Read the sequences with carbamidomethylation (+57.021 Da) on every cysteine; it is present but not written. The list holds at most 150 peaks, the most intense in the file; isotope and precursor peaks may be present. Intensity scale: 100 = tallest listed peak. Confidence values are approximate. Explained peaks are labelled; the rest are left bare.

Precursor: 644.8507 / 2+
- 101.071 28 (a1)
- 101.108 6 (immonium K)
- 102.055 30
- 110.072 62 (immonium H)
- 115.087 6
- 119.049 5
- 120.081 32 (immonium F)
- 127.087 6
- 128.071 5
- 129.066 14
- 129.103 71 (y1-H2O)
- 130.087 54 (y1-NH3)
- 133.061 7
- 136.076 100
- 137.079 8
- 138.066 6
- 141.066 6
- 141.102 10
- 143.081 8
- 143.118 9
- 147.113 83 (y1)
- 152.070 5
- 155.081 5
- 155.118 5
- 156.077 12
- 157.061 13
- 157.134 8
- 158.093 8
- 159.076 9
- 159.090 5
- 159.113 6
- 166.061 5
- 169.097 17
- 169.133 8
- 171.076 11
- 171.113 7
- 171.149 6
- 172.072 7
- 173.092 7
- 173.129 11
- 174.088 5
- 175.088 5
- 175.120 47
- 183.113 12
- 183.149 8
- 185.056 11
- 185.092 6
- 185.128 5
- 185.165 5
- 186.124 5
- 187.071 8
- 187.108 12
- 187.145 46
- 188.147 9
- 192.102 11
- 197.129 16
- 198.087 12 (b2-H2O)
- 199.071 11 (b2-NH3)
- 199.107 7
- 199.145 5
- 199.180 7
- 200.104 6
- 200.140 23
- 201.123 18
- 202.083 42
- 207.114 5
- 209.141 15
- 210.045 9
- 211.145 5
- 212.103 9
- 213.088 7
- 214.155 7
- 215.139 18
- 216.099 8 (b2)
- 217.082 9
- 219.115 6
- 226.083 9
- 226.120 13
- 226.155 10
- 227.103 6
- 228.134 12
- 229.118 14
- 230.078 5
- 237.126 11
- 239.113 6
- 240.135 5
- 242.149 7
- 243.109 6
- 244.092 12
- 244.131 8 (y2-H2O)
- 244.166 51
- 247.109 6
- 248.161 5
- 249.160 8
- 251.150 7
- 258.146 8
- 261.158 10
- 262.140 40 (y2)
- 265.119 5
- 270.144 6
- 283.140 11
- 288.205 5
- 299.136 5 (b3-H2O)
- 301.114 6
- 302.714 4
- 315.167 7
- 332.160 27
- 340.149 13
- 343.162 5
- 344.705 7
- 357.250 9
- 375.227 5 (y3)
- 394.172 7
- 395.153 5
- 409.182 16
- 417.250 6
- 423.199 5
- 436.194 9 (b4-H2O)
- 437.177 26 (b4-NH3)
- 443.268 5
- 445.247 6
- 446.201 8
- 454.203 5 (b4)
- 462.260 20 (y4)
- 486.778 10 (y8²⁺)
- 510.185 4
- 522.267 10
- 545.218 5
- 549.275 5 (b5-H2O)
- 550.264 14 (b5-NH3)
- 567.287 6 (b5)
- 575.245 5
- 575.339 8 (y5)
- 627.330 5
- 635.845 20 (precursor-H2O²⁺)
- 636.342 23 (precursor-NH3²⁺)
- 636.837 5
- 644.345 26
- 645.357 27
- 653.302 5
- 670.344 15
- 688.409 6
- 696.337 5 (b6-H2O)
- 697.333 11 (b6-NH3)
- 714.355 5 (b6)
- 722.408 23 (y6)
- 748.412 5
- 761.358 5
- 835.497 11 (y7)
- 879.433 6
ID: QSTHIFLSLDK (almost certain, 99%)
Modified residues: none | Molecular formula: C58H93N15O18 | Mass error: +3.5 ppm | Bond coverage: 9 of 10 | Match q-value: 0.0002 | Protein match: Methionine--tRNA ligase, cytoplasmic (mars-1, Q20970) | Residues: 217-227 | Taxon: Caenorhabditis elegans | Measured neutral mass: 1287.687 Da | Order not shown by the fragments: Q1-S2

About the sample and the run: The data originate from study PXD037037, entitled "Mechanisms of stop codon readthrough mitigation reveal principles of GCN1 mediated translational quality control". Organisms in this study: Caenorhabditis elegans and Homo sapiens. Enzyme used for proteolysis: trypsin. Which instrument and fragmentation? Q Exactive HF and HCD.